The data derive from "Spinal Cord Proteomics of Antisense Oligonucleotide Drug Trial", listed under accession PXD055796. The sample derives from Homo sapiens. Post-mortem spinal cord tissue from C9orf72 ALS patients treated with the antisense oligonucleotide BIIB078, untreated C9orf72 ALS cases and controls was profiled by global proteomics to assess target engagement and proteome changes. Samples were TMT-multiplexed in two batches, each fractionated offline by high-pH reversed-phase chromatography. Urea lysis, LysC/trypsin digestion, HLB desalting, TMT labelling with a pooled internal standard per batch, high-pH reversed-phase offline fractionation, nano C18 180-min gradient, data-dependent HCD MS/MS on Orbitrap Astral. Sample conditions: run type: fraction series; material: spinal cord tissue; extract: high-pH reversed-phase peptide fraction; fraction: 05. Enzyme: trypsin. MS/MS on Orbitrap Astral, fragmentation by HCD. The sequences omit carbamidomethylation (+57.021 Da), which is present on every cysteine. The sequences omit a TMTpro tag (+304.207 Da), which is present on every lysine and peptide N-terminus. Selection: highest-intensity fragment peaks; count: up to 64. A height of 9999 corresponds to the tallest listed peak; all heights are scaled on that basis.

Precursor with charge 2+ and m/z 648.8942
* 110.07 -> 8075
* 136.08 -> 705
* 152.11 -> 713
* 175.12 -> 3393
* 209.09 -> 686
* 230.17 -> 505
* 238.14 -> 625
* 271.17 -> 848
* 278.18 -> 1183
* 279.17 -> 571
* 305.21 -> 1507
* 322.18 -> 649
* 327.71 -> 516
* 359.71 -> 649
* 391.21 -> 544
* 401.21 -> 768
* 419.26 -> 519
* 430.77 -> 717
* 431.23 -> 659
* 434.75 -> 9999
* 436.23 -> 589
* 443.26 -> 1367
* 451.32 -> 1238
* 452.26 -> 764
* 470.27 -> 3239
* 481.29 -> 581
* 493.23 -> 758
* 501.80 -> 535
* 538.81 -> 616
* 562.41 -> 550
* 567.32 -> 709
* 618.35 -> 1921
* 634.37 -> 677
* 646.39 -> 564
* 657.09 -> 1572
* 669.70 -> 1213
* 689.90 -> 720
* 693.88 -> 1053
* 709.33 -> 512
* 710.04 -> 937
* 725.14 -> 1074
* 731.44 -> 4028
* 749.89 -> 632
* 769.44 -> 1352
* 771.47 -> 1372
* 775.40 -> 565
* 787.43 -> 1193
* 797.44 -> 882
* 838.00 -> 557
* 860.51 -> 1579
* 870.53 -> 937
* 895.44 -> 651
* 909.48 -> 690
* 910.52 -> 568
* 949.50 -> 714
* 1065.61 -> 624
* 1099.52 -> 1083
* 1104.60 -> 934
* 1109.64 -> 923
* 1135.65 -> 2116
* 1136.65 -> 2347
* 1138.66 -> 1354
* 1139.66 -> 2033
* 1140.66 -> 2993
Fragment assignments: 175.12 = y1; 634.37 = b3; 797.44 = b4; 910.52 = b5; 271.17 = y2-NH3; 646.39 = y5-NH3; 769.44 = a4; 136.08 = Imm-Y; 305.21 = tag ion
Call: LSEYIVLR
Match probability: 0.90
PTMs: only the fixed ones
Calculated monoisotopic mass: 1295.7774 Da
Intensity explained: 12%
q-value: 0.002
Source protein: Neuron navigator 2 (NAV2, Q8IVL1)
Taxon: Homo sapiens
Residues the ladder does not order: L1-E3, V6-L7